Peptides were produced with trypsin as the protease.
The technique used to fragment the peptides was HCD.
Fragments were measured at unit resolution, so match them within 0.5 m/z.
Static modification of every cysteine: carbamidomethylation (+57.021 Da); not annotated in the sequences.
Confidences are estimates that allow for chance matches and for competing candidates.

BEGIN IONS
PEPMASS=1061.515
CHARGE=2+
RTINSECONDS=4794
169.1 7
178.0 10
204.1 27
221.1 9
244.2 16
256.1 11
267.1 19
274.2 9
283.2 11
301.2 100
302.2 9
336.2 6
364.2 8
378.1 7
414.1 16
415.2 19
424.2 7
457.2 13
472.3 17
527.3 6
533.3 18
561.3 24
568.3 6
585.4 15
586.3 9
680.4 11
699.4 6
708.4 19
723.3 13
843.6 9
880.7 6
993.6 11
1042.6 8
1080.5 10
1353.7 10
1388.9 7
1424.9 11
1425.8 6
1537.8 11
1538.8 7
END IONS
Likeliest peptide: none found